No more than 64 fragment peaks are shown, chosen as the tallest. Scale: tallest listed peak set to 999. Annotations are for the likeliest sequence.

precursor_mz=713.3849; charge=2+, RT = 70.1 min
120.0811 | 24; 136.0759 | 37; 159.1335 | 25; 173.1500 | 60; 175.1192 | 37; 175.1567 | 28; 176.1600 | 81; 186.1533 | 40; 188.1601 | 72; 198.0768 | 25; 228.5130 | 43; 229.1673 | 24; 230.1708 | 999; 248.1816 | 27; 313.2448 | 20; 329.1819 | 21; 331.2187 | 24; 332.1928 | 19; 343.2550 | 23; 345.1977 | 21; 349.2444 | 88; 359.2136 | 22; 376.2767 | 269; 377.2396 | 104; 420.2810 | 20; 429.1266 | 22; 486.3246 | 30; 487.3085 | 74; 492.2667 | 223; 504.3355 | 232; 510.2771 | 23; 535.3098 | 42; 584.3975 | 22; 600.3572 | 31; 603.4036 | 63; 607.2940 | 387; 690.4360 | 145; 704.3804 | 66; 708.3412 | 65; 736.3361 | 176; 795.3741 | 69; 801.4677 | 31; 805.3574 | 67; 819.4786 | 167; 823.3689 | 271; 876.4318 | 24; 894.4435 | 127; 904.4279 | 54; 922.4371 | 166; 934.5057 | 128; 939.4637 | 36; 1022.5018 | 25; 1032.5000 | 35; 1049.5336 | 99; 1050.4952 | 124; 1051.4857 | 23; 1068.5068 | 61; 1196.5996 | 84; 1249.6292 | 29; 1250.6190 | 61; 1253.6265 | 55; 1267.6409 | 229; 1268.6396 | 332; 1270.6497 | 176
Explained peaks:
376.2767  y1 +K(+229.16)
504.3355  y2 +Q
603.4036  y3 +V
690.4360  y4 +S
819.4786  y5 +E
934.5057  y6 +D
1049.5336  y7 +D
377.2396  b1 +(+229.16)-F
492.2667  b2 +D
607.2940  b3 +D
736.3361  b4 +E
823.3689  b5 +S
922.4371  b6 +V
1050.4952  b7 +Q
486.3246  y2-H2O
487.3085  y2-NH3
801.4677  y5-H2O
805.3574  b5-H2O
904.4279  b6-H2O
349.2444  a1
708.3412  a4
795.3741  a5
894.4435  a6
1022.5018  a7
704.3804  prec-H2O 2+
120.0811  imm F
230.1708  cleaved tag
Call: (+229.16)-FDDESVQK(+229.16) - 99%
Precursor error: -0.0 ppm; Intensity explained: 69%; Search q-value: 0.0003; Observed mass: 1424.755 Da

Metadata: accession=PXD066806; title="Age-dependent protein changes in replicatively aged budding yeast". Sample source (organism): Saccharomyces cerevisiae. Conditions of this sample: strain: BY4743 (diploid); material: isolated nuclei. The protease here was trypsin. MS/MS acquired on Q Exactive.